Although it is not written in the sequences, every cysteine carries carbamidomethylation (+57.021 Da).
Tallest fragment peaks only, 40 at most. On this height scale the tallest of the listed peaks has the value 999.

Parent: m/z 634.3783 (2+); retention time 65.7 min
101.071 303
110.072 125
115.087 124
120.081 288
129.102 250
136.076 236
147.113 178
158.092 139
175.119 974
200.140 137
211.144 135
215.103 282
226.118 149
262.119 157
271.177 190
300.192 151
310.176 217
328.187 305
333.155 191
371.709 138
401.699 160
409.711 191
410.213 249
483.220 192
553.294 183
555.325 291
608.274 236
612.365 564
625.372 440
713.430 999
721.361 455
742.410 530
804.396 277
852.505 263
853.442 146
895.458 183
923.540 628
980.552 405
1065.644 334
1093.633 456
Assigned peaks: 158.092: y1-NH3, 175.119: y1, 215.103: b2, 271.177: y2-NH3, 300.192: a3, 310.176: b3-H2O, 328.187: b3, 555.325: b5, 625.372: precursor-H2O++, 713.430: y7, 923.540: y9-NH3, 980.552: b10, 1065.644: a11, 1093.633: b11
ID: [Acetyl]-ATIARPVTGALR 99%
Chemical formula: C55H98N18O16
Precursor mass error: +1.0 ppm
Cleavages seen: 5 of 11
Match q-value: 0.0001
Measured neutral mass: 1266.742 Da

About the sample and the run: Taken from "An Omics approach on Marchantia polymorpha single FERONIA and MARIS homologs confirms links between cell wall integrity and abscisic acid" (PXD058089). Species sampled: Marchantia polymorpha. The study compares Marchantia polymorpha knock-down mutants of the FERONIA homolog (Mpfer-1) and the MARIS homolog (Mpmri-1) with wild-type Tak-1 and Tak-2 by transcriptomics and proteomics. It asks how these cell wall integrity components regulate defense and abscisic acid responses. Conditions of this sample: run type: fraction series; material: thallus with rhizoids; pooled conditions: Tak-1, Tak-2, Mpfer-1, Mpmri-1; extract: strong cation exchange fractionation; fraction: SCX fraction 7. The protease here was trypsin. The measurements used Q Exactive Plus as the mass spectrometer and HCD for fragmentation.